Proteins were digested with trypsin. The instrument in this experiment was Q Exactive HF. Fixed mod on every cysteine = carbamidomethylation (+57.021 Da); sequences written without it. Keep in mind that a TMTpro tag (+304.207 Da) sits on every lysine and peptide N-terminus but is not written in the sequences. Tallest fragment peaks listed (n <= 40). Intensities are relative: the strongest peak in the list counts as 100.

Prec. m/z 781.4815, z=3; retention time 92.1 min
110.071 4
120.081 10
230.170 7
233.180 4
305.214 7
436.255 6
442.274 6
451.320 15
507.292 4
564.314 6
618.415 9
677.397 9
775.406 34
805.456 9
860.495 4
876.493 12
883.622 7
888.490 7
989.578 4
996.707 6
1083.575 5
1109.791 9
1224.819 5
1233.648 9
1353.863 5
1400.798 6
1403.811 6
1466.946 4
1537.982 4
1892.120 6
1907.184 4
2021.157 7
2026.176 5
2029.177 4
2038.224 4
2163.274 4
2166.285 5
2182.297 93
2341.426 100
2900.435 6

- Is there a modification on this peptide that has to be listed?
  Nope.

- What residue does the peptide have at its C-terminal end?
  K, that is, lysine.

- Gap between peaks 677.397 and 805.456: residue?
  Gap of 128.059 observed, consistent with residue mass 128.059 for glutamine (Q).

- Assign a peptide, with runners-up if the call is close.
  MAGLQALEDIIKK
Match probability: 99%
Could also be: none

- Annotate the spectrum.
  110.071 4 ?
120.081 10 ?
230.170 7 ?
233.180 4 ?
305.214 7 intact tag
436.255 6 b1+
442.274 6 ?
451.320 15 y1+
507.292 4 b2+
564.314 6 b3+
618.415 9 ?
677.397 9 b4+
775.406 34 ?
805.456 9 b5+
860.495 4 ?
876.493 12 b6+
883.622 7 y2+
888.490 7 ?
989.578 4 b7+
996.707 6 y3+
1083.575 5 ?
1109.791 9 y4+
1224.819 5 y5+
1233.648 9 b9+
1353.863 5 y6+
1400.798 6 ?
1403.811 6 ?
1466.946 4 y7+
1537.982 4 y8+
1892.120 6 b12+
1907.184 4 y12+
2021.157 7 ?
2026.176 5 ?
2029.177 4 ?
2038.224 4 ?
2163.274 4 ?
2166.285 5 ?
2182.297 93 ?
2341.426 100 ?
2900.435 6 ?